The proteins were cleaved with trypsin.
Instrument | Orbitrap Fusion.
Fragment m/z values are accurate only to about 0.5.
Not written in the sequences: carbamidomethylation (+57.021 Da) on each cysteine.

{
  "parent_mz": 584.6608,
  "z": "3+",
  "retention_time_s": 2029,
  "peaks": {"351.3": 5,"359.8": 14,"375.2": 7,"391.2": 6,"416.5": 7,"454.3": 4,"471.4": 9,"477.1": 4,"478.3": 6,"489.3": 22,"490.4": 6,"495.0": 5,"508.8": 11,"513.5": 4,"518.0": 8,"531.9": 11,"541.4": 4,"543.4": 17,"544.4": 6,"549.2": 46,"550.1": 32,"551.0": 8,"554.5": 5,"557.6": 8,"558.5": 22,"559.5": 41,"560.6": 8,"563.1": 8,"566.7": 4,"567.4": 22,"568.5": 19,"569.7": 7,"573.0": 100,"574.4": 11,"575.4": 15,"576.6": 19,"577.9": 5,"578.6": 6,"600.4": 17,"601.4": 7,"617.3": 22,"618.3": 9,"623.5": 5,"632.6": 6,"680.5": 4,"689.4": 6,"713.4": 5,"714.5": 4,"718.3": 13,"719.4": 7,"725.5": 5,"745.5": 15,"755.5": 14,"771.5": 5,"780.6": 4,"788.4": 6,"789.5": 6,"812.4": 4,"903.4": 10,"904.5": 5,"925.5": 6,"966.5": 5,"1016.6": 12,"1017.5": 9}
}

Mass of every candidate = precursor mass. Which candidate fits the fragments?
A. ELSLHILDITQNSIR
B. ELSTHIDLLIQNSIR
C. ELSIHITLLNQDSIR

Option A, ELSLHILDITQNSIR. b and y ions that find a matching peak: 13 for A, 10 for B and 9 for C.

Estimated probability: 99%
Labelled peaks: 359.8: y6++, 375.2: y3, 416.5: y7++, 489.3: y4, 490.4: y4 isotope, 508.8: b9-H2O++, 518.0: b9++, 559.5: b10-H2O++, 617.3: y5, 618.3: y5 isotope, 689.4: b12++, 718.3: y6, 719.4: y6 isotope, 755.5: y13++, 903.4: b8-H2O, 904.5: b8-H2O isotope, 1016.6: b9-H2O, 1017.5: b9-H2O isotope